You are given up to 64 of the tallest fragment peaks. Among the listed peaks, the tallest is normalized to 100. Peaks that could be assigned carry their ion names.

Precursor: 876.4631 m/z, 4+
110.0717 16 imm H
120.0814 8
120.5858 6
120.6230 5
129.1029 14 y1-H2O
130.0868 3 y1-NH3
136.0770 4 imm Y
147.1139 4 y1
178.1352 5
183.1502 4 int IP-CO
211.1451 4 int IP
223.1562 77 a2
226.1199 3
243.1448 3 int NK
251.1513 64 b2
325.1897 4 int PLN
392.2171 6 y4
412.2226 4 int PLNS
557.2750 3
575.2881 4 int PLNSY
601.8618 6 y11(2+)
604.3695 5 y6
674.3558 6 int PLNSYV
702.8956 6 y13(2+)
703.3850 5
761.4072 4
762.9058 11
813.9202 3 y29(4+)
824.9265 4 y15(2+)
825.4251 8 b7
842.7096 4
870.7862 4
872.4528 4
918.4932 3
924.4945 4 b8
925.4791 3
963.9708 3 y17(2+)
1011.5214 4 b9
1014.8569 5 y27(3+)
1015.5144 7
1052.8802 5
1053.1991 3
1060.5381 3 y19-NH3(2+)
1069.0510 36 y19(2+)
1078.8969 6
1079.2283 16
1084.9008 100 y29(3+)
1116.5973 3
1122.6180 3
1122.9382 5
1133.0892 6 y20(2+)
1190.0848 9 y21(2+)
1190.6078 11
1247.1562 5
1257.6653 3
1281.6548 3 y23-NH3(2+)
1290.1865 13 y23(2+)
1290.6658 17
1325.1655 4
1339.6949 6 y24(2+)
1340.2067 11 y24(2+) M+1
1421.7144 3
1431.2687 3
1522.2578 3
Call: HIPLNSYVSLNKPIYDEDSDRTLLDVISGTK
How sure: confident, 99%
Modifications: none
Theoretical neutral mass: 3501.7991 Da
Mass error: +6.9 ppm
Bond coverage: 15 of 30
Source protein: RNA polymerase sporulation sigma factor SigH (sigH, A0A6N7IPI5)
Location: 108-138
Order not shown by the fragments: H1-I2, P3-L4, N5-Y7, P13-I14, Y15-D16, E17-D18, S19-D20, R21-D25, V26-I27, S28-T30

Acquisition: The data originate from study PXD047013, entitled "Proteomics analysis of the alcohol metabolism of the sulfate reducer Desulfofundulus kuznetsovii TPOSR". Source organism: Desulfofundulus sp. TPOSR. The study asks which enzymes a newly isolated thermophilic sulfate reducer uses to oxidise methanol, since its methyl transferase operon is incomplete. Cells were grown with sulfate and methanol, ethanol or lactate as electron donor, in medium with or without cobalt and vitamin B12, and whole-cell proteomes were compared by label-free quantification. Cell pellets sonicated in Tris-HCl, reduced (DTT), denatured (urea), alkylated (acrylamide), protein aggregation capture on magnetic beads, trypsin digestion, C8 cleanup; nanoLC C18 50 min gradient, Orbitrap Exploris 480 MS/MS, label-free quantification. The sample: strain: TPOSR (DSM 110707); genome: GCF_011393055.1; material: cells; treatment: lactate (20 mM) as electron donor; time: mid-exponential phase. The peptides come from proteins digested with trypsin. Acquisition: HCD on Orbitrap Exploris 480.